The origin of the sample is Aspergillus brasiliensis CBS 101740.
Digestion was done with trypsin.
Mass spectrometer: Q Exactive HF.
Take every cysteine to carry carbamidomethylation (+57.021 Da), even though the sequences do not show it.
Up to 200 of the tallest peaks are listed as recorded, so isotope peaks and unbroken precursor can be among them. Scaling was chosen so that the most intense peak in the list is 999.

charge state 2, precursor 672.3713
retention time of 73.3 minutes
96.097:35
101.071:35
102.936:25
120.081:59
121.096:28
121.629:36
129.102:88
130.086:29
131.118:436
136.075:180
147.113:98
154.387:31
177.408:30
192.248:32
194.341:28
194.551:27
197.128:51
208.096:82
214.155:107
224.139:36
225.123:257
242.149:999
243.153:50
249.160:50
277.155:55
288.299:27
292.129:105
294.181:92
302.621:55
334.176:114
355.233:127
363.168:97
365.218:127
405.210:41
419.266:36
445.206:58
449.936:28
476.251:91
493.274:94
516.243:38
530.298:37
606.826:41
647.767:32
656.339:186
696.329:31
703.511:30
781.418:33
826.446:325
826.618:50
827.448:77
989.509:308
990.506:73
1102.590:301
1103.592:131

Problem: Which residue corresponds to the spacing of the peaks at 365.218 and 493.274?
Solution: Delta = 128.056; match: glutamine (Q) (residue mass 128.059).

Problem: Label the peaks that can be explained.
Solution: 101.071 (immonium Q); 120.081 (immonium F); 129.102 (y1-18); 130.086 (y1-17); 136.075 (immonium Y); 147.113 (y1); 214.155 (a2); 224.139 (b2-18); 225.123 (b2-17); 242.149 (b2); 243.153 (b2 iso1); 277.155 (y2-17); 292.129 (int(YQ)); 294.181 (y2); 334.176 (int(LYG)); 355.233 (b3); 363.168 (int(YQA)); 365.218 (y3); 405.210 (y7-17^2+); 476.251 (y4-17); 493.274 (y4); 656.339 (y5); 826.446 (y7); 827.448 (y7 iso1); 989.509 (y8); 990.506 (y8 iso1); 1102.590 (y9); 1103.592 (y9 iso1)

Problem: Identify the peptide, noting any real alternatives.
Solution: LQLYGIYQAFK
Confidence: 0.99

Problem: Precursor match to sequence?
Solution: The mass error is -0.4 ppm, as the calculated m/z is 672.3715.

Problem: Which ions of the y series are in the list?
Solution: y1, y2, y3, y4, y5, y7, y8 and y9.

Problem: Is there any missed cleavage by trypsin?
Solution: No missed cleavages.

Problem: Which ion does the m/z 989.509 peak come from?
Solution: m/z 989.509 is assigned as y8, that is, the last 8 residues (YGIYQAFK), charge 1+.